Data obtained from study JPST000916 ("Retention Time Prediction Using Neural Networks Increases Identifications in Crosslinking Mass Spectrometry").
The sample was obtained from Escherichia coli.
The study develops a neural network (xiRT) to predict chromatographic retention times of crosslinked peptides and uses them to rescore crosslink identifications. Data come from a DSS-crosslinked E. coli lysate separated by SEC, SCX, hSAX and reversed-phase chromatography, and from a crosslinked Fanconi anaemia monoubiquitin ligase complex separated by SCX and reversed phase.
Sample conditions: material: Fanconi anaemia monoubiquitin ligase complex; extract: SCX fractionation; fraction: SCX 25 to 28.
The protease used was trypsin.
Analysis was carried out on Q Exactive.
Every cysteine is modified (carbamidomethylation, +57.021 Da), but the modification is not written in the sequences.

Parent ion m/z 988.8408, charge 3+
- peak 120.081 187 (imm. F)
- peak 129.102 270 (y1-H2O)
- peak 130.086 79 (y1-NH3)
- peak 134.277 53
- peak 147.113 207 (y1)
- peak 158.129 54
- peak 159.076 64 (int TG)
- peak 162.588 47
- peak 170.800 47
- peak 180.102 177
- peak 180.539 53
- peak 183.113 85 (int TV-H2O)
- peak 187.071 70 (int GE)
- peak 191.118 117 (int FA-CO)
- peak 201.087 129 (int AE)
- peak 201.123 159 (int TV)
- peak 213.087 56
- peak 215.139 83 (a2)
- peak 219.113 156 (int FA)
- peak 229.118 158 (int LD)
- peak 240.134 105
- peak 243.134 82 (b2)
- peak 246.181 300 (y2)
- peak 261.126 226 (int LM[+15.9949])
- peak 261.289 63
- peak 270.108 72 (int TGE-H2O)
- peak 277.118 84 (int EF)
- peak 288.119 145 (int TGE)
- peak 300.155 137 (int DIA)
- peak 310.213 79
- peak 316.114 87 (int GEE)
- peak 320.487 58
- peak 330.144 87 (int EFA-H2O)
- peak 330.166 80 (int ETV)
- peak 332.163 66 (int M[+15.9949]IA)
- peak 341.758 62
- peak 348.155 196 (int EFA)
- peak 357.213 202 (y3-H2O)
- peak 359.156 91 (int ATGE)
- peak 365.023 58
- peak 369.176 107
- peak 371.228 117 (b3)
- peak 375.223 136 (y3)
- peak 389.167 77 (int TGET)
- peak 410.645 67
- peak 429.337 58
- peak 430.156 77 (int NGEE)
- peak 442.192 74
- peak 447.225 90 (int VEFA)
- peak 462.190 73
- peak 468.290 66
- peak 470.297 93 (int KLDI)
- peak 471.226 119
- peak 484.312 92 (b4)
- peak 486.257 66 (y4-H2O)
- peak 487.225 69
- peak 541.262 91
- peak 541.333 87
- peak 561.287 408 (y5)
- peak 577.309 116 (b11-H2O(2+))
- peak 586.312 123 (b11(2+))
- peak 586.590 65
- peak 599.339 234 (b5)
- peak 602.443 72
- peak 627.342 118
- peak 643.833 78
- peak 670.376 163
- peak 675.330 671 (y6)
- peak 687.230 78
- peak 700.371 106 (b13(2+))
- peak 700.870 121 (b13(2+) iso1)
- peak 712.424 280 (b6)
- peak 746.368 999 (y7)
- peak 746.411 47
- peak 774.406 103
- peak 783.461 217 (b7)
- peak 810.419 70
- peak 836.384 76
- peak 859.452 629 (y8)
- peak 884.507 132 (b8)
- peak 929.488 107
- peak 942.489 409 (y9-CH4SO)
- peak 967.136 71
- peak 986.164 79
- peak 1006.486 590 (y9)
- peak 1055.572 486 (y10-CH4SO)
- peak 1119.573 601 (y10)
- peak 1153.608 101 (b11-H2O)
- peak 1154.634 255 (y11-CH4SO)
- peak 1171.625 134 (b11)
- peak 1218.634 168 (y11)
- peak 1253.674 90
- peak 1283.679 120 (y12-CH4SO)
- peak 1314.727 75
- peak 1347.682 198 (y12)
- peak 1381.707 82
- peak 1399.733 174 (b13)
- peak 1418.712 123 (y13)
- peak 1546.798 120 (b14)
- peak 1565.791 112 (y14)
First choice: LEKLDIATGETVEFAEVLM[+15.9949]IANGEEVK - almost certain
PTMs: oxidation on M19
Theoretical neutral mass: 2963.5049 Da
Precursor error: -1.5 ppm
Matched intensity: 79%
Protein: Large ribosomal subunit protein bL21 (rplU, P0AG49)
Protein's organism: Escherichia coli
Measured neutral mass: 2963.501 Da
Order not shown by the fragments: L1-E2, G9-T11, V12-E13, G23-E24